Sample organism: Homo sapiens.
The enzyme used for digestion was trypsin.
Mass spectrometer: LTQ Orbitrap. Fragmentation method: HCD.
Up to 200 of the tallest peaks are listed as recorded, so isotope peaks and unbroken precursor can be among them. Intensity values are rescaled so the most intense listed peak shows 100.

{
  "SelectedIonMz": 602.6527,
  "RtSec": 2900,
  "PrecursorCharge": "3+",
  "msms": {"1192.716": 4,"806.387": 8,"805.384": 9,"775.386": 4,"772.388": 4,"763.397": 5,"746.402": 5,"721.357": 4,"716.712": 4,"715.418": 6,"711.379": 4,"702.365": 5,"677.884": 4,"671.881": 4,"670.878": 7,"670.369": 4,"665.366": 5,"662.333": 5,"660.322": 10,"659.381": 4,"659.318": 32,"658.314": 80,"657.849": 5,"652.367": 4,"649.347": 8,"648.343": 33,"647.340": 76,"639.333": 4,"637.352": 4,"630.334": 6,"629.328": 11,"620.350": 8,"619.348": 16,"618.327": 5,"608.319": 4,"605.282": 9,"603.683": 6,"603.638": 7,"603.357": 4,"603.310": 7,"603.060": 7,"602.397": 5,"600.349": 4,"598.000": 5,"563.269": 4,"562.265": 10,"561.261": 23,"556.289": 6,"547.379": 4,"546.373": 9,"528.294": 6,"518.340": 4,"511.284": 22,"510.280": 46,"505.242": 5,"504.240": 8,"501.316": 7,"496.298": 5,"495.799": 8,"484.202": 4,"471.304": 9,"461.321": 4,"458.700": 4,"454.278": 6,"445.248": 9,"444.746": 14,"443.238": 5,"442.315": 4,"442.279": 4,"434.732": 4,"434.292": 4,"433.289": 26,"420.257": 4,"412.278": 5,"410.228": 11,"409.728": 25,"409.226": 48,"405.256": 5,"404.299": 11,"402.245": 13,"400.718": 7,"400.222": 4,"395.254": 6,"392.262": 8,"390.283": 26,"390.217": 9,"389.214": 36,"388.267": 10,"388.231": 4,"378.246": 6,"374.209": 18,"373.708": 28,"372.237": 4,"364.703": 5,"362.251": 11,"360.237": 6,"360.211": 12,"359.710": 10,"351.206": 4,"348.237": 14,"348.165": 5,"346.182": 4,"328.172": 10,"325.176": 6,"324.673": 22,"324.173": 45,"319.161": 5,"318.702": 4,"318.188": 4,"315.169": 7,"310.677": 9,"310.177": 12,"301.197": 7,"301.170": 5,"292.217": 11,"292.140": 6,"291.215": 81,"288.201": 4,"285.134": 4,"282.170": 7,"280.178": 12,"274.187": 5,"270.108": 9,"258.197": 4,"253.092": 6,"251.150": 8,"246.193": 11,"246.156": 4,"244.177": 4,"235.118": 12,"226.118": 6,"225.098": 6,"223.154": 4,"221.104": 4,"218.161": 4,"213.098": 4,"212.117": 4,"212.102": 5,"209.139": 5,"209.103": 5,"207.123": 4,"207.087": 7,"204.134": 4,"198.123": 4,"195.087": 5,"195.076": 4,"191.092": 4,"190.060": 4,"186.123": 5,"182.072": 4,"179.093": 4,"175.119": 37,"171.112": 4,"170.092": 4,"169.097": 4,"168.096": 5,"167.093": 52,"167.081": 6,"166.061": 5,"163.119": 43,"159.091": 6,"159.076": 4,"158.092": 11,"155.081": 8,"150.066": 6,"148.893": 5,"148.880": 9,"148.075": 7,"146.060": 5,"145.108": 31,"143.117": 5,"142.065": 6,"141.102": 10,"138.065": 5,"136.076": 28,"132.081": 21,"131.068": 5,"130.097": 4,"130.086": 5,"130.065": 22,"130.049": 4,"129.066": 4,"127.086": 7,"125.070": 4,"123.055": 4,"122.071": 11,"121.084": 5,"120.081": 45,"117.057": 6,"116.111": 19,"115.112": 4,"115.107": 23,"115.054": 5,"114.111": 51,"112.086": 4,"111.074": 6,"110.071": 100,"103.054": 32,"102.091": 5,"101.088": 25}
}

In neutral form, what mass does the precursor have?
That works out to 1804.936 Da: (m/z − 1.00728) × 3.

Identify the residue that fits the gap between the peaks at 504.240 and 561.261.
Peak-to-peak difference 57.021; matches glycine (G), residue mass 57.021.

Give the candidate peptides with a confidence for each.
[iTRAQ4plex]-HLDHVAALFPGDVDR
Probability correct: 99%

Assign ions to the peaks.
immonium H = 110.071, immonium H isotope = 111.074, immonium R-NH3 = 112.086, reporter ion = 114.111, reporter ion = 115.107, reporter ion = 115.112, reporter ion = 116.111, immonium F = 120.081, immonium F isotope = 121.084, int PG-CO = 127.086, int VA-CO = 143.117, cleaved tag = 145.108, int PG = 155.081, y(1)-NH3 = 158.092, int VA = 171.112, y(1) = 175.119, int DH-CO = 225.098, int DH = 253.092, int PGD = 270.108, b(1) = 282.170, b(4)-H2O^2 = 315.169, b(4)^2 = 324.173, b(4)^2 isotope = 324.673, b(4)^2 2nd isotope = 325.176, b(5)-H2O^2 = 364.703, b(5)^2 = 373.708, b(5)^2 isotope = 374.209, y(3) = 389.214, y(3) isotope = 390.217, b(2) = 395.254, b(6)-H2O^2 = 400.222, b(6)^2 = 409.226, b(6)^2 isotope = 409.728, b(6)^2 2nd isotope = 410.228, b(7)^2 = 444.746, b(7)^2 isotope = 445.248, int PGDVD = 484.202, y(4) = 504.240, y(4) isotope = 505.242, b(3) = 510.280, b(3) isotope = 511.284, y(5) = 561.261, y(5) isotope = 562.265, y(5) 2nd isotope = 563.269, a(4) = 619.348, a(4) isotope = 620.350, b(4)-H2O = 629.328, b(4)-H2O isotope = 630.334, b(4) = 647.340, b(4) isotope = 648.343, b(4) 2nd isotope = 649.347, y(6) = 658.314, y(6) isotope = 659.318, y(6) 2nd isotope = 660.322, b(5) = 746.402, y(7) = 805.384, y(7) isotope = 806.387

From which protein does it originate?
Glycogen phosphorylase, brain form (PYGB, P11216), residues 411 to 425.

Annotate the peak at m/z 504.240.
m/z 504.240, ion y(4), the last 4 residues (DVDR), charge 1+.